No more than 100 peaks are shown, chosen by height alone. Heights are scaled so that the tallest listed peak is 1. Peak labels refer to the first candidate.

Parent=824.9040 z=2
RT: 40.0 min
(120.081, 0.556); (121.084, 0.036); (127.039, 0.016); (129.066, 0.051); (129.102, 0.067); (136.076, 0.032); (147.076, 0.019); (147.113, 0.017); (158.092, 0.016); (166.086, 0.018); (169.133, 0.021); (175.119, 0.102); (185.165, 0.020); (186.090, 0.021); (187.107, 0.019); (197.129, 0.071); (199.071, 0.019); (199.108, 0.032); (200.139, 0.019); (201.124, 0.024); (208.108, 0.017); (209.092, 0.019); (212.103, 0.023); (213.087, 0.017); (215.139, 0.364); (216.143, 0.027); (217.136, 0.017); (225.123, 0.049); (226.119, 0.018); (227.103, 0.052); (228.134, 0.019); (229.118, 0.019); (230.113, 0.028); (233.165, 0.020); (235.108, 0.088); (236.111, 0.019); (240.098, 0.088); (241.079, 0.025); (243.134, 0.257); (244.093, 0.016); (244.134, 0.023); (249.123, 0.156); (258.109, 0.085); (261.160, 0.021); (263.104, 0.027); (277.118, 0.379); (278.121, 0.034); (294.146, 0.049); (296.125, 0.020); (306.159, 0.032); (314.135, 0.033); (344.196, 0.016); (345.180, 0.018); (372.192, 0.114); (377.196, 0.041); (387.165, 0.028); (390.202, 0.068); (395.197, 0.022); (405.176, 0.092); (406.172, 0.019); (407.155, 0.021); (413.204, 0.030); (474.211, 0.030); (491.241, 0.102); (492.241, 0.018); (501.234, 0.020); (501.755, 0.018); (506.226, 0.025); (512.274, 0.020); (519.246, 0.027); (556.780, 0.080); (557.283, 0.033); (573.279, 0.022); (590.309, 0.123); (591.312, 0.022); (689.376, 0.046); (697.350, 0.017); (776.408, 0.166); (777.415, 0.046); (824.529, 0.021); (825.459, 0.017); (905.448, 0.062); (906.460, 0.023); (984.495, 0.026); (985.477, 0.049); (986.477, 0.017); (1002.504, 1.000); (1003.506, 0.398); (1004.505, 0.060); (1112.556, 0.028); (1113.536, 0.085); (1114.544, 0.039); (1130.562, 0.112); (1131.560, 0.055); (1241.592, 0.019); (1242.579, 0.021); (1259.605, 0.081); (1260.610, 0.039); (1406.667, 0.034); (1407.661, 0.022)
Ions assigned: 120.081 immonium F, 121.084 immonium F M+1, 158.092 y1-17, 175.119 y1, 187.107 internal SV, 199.108 internal PE-28, 209.092 internal PE-18, 215.139 a2, 216.143 a2 M+1, 225.123 b2-18, 226.119 internal QP, 227.103 internal PE, 230.113 internal EQ-28, 233.165 internal IF-28, 240.098 internal EQ-18, 243.134 b2, 249.123 internal FE-28, 258.109 internal EQ, 261.160 internal IF, 277.118 internal FE, 278.121 internal FE M+1, 296.125 internal PES-18, 306.159 y2, 314.135 internal PES, 372.192 b3-18, 377.196 y3, 387.165 internal FEQ-18, 390.202 b3, 405.176 internal FEQ, 413.204 internal PESV, 474.211 y4-17, 491.241 y4, 492.241 y4 M+1, 501.234 b4-18, 501.755 y9^2, 512.274 internal PESVV, 519.246 b4, 556.780 y10-18^2, 557.283 y10-18^2 M+1, 573.279 y5-17, 590.309 y5, 591.312 y5 M+1, 689.376 y6, 776.408 y7, 777.415 y7 M+1, 905.448 y8, 984.495 y9-18, 985.477 y9-17, 986.477 y9-17 M+1, 1002.504 y9, 1003.506 y9 M+1, 1004.505 y9 M+2, 1112.556 y10-18, 1113.536 y10-17, 1114.544 y10-17 M+1, 1130.562 y10, 1131.560 y10 M+1, 1241.592 y11-18, 1242.579 y11-17, 1259.605 y11, 1260.610 y11 M+1, 1406.667 y12, 1407.661 y12 M+1
Proposed peptide: EIFEQPESVVNAMR, 99%
Elemental formula: C71H113N19O24S
Calculated mass: 1647.7927 Da
Error: +0.5 ppm
Bond coverage: 12 of 13
Measured neutral mass: 1647.793 Da
Order not shown by the fragments: E1-I2

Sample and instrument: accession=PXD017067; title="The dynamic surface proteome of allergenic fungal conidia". Recorded for this sample: organism: Alternaria alternata; material: resting conidia. Protein digestion was performed with trypsin. Spectra from Q Exactive.